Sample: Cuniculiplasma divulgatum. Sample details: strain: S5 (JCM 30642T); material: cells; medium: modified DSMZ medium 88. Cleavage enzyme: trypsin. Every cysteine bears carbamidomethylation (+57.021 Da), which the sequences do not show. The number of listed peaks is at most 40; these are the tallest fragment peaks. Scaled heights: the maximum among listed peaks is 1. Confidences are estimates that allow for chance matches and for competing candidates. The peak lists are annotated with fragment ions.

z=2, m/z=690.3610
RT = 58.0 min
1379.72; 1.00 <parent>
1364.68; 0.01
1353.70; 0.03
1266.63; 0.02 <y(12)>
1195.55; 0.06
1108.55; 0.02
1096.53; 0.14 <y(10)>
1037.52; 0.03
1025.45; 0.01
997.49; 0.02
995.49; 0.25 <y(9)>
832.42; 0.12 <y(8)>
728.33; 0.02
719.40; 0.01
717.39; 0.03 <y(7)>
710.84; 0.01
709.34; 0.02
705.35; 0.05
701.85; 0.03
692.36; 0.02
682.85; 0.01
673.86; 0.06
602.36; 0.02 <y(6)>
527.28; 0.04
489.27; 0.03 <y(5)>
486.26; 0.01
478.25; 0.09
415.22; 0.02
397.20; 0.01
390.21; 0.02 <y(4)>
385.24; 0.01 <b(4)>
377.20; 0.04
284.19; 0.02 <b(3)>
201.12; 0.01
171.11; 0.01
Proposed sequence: LGLTYDDIVASGR [0.99]
Modified residues: none
Calculated monoisotopic mass: 1378.7092 Da
Precursor error: -1.3 ppm
Share of listed intensity explained: 72%
Cleavages seen: 8 of 12
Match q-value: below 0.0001
Protein: Heavy metal reductase (CSP5_1625, A0A1N5W4I8)
Residues: 437-449
Order taken from the database: G2-L3, A10-R13